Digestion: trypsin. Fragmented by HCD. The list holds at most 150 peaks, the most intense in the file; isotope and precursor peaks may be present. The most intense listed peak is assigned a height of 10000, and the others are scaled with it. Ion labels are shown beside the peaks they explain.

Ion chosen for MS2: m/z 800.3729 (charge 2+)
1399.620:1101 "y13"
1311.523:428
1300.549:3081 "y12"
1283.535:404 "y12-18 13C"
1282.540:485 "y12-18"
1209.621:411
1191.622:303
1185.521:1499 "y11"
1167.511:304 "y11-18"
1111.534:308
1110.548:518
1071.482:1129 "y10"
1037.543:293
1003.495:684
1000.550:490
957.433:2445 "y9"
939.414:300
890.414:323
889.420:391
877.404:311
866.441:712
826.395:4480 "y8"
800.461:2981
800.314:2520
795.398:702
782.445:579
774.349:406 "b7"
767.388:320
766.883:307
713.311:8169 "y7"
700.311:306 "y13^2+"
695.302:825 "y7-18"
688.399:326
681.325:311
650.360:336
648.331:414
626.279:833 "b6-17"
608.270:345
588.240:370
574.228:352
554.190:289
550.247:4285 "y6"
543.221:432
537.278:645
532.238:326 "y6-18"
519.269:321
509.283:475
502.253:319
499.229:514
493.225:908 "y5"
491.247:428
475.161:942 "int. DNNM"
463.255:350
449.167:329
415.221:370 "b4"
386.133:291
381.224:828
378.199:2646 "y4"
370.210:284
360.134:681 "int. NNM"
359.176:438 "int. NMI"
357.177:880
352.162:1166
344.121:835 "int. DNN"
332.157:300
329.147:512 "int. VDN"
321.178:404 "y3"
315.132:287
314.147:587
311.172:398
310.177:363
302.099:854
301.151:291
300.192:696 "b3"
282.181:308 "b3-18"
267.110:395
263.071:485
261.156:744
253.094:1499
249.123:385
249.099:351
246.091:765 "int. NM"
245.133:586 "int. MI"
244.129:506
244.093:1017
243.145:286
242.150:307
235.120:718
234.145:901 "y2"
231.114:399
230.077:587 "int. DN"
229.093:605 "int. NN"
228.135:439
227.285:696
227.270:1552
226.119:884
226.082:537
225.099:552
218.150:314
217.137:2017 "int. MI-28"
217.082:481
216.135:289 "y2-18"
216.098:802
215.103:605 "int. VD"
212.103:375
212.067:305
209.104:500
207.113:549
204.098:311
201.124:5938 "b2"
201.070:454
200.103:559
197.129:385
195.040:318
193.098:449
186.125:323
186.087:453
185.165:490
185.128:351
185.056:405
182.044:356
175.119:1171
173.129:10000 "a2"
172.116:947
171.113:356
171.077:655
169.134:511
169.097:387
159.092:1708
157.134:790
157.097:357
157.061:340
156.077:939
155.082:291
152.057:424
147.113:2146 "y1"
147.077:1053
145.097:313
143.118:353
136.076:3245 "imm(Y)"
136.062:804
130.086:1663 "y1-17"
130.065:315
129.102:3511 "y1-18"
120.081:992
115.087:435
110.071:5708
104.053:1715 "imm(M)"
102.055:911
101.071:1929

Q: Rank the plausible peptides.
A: SLVDNNMIYGDGSSK
Probability correct: 99%
Next best: none in contention

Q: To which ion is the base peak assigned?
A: The identity of the m/z 173.129 peak is a2: the first 2 residues (SL), charge 1+, minus CO.